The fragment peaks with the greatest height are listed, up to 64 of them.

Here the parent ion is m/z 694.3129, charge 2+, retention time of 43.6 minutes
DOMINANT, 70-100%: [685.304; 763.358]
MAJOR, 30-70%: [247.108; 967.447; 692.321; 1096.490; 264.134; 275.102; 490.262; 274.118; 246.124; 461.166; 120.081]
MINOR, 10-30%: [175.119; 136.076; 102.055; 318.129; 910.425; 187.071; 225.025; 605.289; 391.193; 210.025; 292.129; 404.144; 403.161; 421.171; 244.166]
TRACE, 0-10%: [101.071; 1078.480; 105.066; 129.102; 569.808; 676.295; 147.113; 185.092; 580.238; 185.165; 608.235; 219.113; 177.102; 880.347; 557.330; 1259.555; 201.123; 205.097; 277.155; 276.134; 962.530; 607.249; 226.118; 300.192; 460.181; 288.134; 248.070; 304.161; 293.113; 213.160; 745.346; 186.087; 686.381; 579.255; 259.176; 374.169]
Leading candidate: QYEGFASDVSER, probability 99%
Modified residues: none
Backbone bonds with an ion: 11 of 11
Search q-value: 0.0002
Protein: Muconolactone isomerase domain-containing protein (PLOB_00020394, A0ABN8NN55)
Taxon: Porites lobata
Neutral mass: 1386.611 Da
Order not fixed by the main ion series: none
Fragment annotation: 175.119 (y1 +R); 304.161 (y2 +E); 391.193 (y3 +S); 490.262 (y4 +V); 605.289 (y5 +D); 692.321 (y6 +S); 763.358 (y7 +A); 910.425 (y8 +F); 967.447 (y9 +G); 1096.490 (y10 +E); 1259.555 (y11 +Y); 292.129 (b2 +QY); 421.171 (b3 +E); 374.169 (y3-NH3); 745.346 (y7-H2O); 1078.480 (y10-H2O); 274.118 (b2-H2O); 275.102 (b2-NH3); 403.161 (b3-H2O); 404.144 (b3-NH3); 460.181 (b4-H2O); 461.166 (b4-NH3); 607.249 (b5-H2O); 608.235 (b5-NH3); 880.347 (b8-H2O); 101.071 (a1); 264.134 (a2); 685.304 (prec-H2O²⁺); 177.102 (internal GF-CO); 187.071 (internal EG); 205.097 (internal GF); 219.113 (internal FA); 276.134 (internal GFA); 293.113 (internal YE); 102.055 (imm(E)); 120.081 (imm(F)); 136.076 (imm(Y))

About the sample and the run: The sample was obtained from Porites lobata. Sample details: material: coral fragment; extract: host S9 post-mitochondrial protein fraction, tryptic digest. Proteins were digested with trypsin. Fragmentation was carried out by HCD, with Q Exactive as the instrument.